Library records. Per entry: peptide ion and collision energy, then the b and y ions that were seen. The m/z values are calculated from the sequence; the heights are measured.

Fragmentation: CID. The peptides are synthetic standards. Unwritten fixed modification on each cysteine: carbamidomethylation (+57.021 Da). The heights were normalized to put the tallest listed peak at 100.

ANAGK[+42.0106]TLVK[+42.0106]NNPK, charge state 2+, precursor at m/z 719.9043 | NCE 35
244.166,11 = y2
257.124,3 = b3
314.146,4 = b4
358.208,13 = y3
472.251,38 = y4
484.251,22 = b5
541.304,1 = b10++
563.335,4 = y9++
585.299,10 = b6
591.846,15 = y10++
598.325,1 = b11++
627.364,42 = y11++
642.357,90 = y5
646.852,2 = b12++
684.386,4 = y12++
698.383,16 = b7
741.425,69 = y6
797.452,16 = b8
854.509,45 = y7
955.557,100 = y8
967.557,19 = b9
1081.600,11 = b10
1125.663,7 = y9
1182.684,13 = y10
1195.643,19 = b11
1253.721,3 = y11

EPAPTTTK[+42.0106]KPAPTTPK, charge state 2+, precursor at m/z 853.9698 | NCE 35
244.166,5 = y2
298.140,1 = b3
345.213,4 = y3
395.193,1 = b4
543.314,28 = y5
547.298,1 = b10++
597.288,4 = b6
606.353,8 = y11++
614.351,2 = y6
631.343,2 = b12++
656.877,1 = y12++
698.336,6 = b7
705.404,85 = y13++
711.404,59 = y7
732.391,4 = b14++
740.922,45 = y14++
780.917,2 = b15++
789.448,100 = y15++
839.499,18 = y8
868.441,5 = b8
996.536,6 = b9
1009.604,17 = y9
1093.589,1 = b10
1110.652,16 = y10
1164.626,10 = b11
1211.699,12 = y11
1261.679,1 = b12
1312.747,2 = y12
1362.726,1 = b13
1409.800,9 = y13
1463.774,7 = b14
1560.827,1 = b15

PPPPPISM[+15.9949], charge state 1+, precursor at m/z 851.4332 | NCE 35
463.222,6 = y4
486.271,2 = b5
560.275,6 = y5
657.328,100 = y6
686.387,10 = b7
754.380,8 = y7

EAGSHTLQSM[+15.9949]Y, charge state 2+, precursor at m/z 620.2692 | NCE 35
182.081,4 = y1
329.117,20 = y2
345.140,2 = b4
412.698,1 = b8++
416.149,72 = y3
448.203,2 = y7++
456.215,9 = b9++
482.199,6 = b5
529.732,100 = b10++
544.207,20 = y4
555.748,2 = y10++
583.247,4 = b6
657.291,4 = y5
696.331,18 = b7
758.339,6 = y6
824.390,67 = b8
895.398,2 = y7
911.422,14 = b9
1039.451,5 = y9
1058.457,6 = b10

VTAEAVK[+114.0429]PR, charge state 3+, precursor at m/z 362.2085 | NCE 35
175.119,2 = y1
201.123,32 = b2
257.658,26 = y3++
272.160,100 = b3
307.193,12 = y4++
342.711,29 = y5++
401.203,5 = b4
407.227,13 = b7++
442.751,84 = y7++
472.240,23 = b5
493.275,73 = y8++
514.310,33 = y3
571.309,16 = b6
613.378,13 = y4
684.415,8 = y5
813.458,3 = y6

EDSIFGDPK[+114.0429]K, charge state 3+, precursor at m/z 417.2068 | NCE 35
243.655,14 = y3++
301.169,4 = y4++
329.680,63 = y5++
332.109,1 = b3
389.251,1 = y2
403.214,100 = y6++
459.756,5 = y7++
486.303,13 = y3
503.272,8 = y8++
592.261,2 = b5
658.352,1 = y5

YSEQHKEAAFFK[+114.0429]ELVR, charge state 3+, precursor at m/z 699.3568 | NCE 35
251.103,8 = b2
274.187,23 = y2
323.135,2 = b5++
380.145,15 = b3
387.271,25 = y3
451.704,5 = b7++
453.264,48 = y6++
487.222,15 = b8++
508.204,9 = b4
516.314,85 = y4
522.741,45 = b9++
526.798,35 = y7++
562.317,10 = y8++
596.275,52 = b10++
597.835,9 = y9++
645.263,54 = b5
662.356,34 = y10++
669.809,35 = b11++
726.404,34 = y11++
758.452,100 = y5
773.358,11 = b6
790.878,35 = b12++
794.933,29 = y12++
855.400,15 = b13++
858.963,15 = y13++
902.400,7 = b7
905.520,96 = y6
911.942,70 = b14++
923.484,35 = y14++
961.476,45 = b15++
967.000,20 = y15++
973.437,13 = b8
1044.474,27 = b9
1052.589,46 = y7
1123.626,14 = y8
1191.543,15 = b10
1194.663,6 = y9
1323.706,3 = y10
1338.611,5 = b11
1451.801,1 = y11

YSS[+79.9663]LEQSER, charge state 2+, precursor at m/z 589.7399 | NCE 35
175.119,6 = y1
251.103,28 = b2
304.162,11 = y2
324.651,4 = y5++
381.193,2 = y6++
391.194,63 = y3
418.101,13 = b3
464.692,2 = y7++
508.208,6 = y8++
519.252,100 = y4
531.185,2 = b4
648.295,100 = y5
660.228,21 = b5
761.379,30 = y6
788.286,10 = b6
875.318,2 = b7
928.377,48 = y7
1004.361,3 = b8
1015.409,13 = y8

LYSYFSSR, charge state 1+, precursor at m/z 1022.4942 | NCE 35
349.183,17 = y3
364.187,23 = b3
496.251,87 = y4
527.250,18 = b4
659.315,100 = y5
674.318,32 = b5
746.347,82 = y6
761.350,11 = b6
848.383,27 = b7
909.410,34 = y7

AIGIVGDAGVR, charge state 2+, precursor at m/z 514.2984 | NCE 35
175.119,11 = y1
185.128,11 = b2
242.150,16 = b3
274.187,4 = y2
331.209,6 = y3
337.185,4 = y7++
355.234,33 = b4
393.727,4 = y8++
402.246,11 = y4
422.238,7 = y9++
454.302,36 = b5
478.780,8 = y10++
574.294,73 = y6
626.351,6 = b7
673.363,100 = y7
697.388,5 = b8
754.409,2 = b9
786.447,5 = y8
843.468,38 = y9
853.478,4 = b10